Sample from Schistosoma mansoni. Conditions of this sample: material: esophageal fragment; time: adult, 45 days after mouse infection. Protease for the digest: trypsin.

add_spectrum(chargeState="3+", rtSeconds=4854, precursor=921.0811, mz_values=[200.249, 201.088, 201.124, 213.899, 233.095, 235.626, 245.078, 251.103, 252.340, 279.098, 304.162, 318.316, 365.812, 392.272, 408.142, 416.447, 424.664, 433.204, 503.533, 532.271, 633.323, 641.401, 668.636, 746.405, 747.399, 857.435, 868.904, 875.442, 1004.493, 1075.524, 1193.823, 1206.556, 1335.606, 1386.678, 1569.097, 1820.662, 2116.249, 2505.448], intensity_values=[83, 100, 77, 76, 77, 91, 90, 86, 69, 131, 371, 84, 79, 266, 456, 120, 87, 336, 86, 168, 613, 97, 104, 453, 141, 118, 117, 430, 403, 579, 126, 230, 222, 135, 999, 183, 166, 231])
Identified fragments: 304.162 is y2 +ER, 433.204 is y3 +E, 532.271 is y4 +V, 633.323 is y5 +T, 746.405 is y6 +L, 875.442 is y7 +E, 1004.493 is y8 +E, 1075.524 is y9 +A, 1206.556 is y10 +M, 1335.606 is y11 +E, 279.098 is b2 +YD, 408.142 is b3 +E, 857.435 is y7-H2O, 251.103 is a2, 201.088 is internal-AE, 201.124 is internal-TV, 245.078 is internal-DE
Candidate sequences: {"YDEMVDAM[Oxidation]KEVVEMAEELTVEER": "60%", "YDEM[Oxidation]VDAMKEVVEMAEELTVEER": "35%"}
The fragments leave the site open.